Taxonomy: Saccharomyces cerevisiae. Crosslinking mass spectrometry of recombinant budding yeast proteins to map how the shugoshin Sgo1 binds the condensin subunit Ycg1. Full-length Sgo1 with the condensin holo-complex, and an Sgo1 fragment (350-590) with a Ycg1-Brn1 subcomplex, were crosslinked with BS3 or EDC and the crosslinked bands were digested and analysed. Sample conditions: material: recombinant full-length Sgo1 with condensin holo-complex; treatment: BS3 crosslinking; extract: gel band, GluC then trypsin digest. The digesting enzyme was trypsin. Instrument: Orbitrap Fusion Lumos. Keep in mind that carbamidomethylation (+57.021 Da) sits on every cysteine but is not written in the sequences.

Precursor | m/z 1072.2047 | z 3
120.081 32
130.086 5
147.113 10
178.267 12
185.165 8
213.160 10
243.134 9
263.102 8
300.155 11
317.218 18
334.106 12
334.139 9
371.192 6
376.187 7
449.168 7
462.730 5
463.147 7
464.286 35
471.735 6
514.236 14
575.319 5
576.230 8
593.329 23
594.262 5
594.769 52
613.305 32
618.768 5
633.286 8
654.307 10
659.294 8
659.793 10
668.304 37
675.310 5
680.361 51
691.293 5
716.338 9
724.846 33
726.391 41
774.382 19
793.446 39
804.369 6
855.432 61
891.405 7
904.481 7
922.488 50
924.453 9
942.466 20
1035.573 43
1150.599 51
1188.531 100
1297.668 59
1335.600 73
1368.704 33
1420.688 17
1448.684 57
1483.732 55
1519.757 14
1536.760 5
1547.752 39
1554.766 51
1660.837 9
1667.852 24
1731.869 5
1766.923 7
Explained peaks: y1 +K 147.113, y3 +GI 317.218, y4 +F 464.286, y5 +E 593.329, y6 +S 680.361, y7 +L 793.446, y8 +E 922.488, y9 +I 1035.573, y10 +D 1150.599, y11 +F 1297.668, y12 +A 1368.704, y13 +D 1483.732, y14 +A 1554.766, y15 +L 1667.852, y16 +V 1766.923, b4 514.236, b5 +V 613.305, b6 +L 726.391, b7 +E 855.432, b8 +S 942.466, b8++ 471.735, b10 +MD 1188.531, b10++ 594.769, b11 +F 1335.600, b11++ 668.304, b12 +L 1448.684, b12++ 724.846, b13 +V 1547.752, b13++ 774.382, b14 +L 1660.837, b15 +A 1731.869, y1-NH3 130.086, y5-H2O 575.319, y8-H2O 904.481, y14-H2O 1536.760, b8-H2O 924.453, b8-H2O++ 462.730, b11-H2O++ 659.294, b11-NH3++ 659.793, b12-NH3++ 716.338, a12 1420.688, a13 1519.757, int. VL-CO 185.165, int. VL 213.160, int. LE 243.134, int. DF 263.102, int. LAD 300.155, int. SMD 334.106, int. DAF 334.139, int. LADA 371.192, int. DFL 376.187, int. DAFD 449.168, int. ESMD 463.147, immonium F 120.081
Peptide matches:
1) NRNEVLESMDFLVLADAFDIELSEFGIK: almost certain
Modified residues: none | Molecular formula: C144H224N34O47S | Precursor mass error: +0.6 ppm | Explained intensity: 95% | Backbone bonds with an ion: 22 of 27 | Observed mass: 3213.592 Da